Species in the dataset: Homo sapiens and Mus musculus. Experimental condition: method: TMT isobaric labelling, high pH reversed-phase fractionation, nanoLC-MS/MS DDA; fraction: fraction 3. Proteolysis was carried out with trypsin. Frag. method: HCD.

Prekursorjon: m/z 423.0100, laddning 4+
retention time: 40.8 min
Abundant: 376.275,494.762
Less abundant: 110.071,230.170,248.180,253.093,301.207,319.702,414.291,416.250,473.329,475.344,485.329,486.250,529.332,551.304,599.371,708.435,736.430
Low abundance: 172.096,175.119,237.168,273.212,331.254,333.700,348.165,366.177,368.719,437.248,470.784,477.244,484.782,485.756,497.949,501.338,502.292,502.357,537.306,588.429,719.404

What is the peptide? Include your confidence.
1. (+229.16)-ALANHHDLLVK(+229.16) | 99%

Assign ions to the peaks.
immonium H	110.071
whole tag	230.170
int. HD	253.093
a1	273.212
b1	301.207
int. HDL	366.177
b5++	368.719
y1	376.275
b2	414.291
b6++	437.248
y2	475.344
b3	485.329
b7-H2O++	485.756
b7-NH3++	486.250
b7++	494.762
b8++	551.304
y3	588.429
b4	599.371
a5	708.435
b5-NH3	719.404
b5	736.430

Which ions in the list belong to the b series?
b1, b2, b3, b4, b5, b6, b7 and b8.

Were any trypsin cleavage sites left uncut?
No missed cleavages.

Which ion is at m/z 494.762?
Ion b7++ is the peak at m/z 494.762: the first 7 residues (ALANHHD), charge 2+.